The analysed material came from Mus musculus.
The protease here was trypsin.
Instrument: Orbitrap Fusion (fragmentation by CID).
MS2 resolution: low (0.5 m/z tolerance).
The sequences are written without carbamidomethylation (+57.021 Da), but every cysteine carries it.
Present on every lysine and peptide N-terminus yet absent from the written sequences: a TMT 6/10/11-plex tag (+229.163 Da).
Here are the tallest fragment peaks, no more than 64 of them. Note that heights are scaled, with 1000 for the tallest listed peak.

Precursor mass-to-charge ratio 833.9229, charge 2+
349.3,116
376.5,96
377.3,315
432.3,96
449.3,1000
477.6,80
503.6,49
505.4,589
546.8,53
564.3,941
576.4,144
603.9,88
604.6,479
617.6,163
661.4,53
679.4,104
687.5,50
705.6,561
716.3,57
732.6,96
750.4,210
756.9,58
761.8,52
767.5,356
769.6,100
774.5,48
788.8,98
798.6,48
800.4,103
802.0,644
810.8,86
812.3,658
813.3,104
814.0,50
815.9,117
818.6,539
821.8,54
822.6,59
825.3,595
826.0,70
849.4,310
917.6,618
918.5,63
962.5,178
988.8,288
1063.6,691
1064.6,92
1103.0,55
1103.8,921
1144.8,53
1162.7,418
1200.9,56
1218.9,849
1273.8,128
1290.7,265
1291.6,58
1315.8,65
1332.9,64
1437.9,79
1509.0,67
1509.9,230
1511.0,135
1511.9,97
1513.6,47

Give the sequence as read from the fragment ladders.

Precursor (2+) at m/z 833.9229: neutral mass 1665.831 Da.

y series, C-terminal end first, starting from the mass of water plus a proton (19.018):
y ion 449.3: +430.3 = an unresolved gap
y ion 564.3: +115.0 = D
y ion 679.4: +115.1 = D
y ion 750.4: +71.0 = A
y ion 849.4: +99.0 = V
y ion 962.5: +113.1 = L/I
y ion 1063.6: +101.1 = T
y ion 1162.7: +99.1 = V
y ion 1290.7: +128.0 = Q
Between the last y ion and the whole peptide (MH+): 376.1 = F with the terminal +229.16

Beginning at a proton (1.007), read the b ions from the N-terminus:
b1 377.3: +376.3 = F with the terminal +229.16
b2 505.4: +128.1 = Q
b3 604.6: +99.2 = V
b4 705.6: +101.0 = T
b5 818.6: +113.0 = L/I
b6 917.6: +99.0 = V
b7 988.8: +71.2 = A
b8 1103.8: +115.0 = D
b9 1218.9: +115.1 = D
b10 1332.9: +114.0 = N
From the final b ion to the whole peptide (MH+ minus water): 315.9 = tentatively C(+57.02) + R, order unknown

These steps get as far as FQVTLVADDN[315.9], leaving the gaps open. L stands for leucine or isoleucine, which have the same mass.

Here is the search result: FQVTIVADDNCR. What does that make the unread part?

315.9 Da is C(cam)R, whose residues add up to 316.132.
Its calculated mass is 1665.835 Da, and the precursor gives 1665.831.

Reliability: confident
Fragment assignments:
  349.3 a1
  377.3 b1
  432.3 y3-NH3
  449.3 y3
  477.6 a2
  505.4 b2
  564.3 y4
  576.4 a3
  604.6 b3
  661.4 y5-H2O
  679.4 y5
  687.5 b4-H2O
  705.6 b4
  750.4 y6
  818.6 b5
  825.3 parent-H2O^2
  849.4 y7
  917.6 b6
  918.5 b6 M+1
  962.5 y8
  988.8 b7
  1063.6 y9
  1064.6 y9 M+1
  1103.8 b8
  1162.7 y10
  1200.9 b9-H2O
  1218.9 b9
  1273.8 y11-NH3
  1290.7 y11
  1291.6 y11 M+1
  1315.8 b10-NH3
  1332.9 b10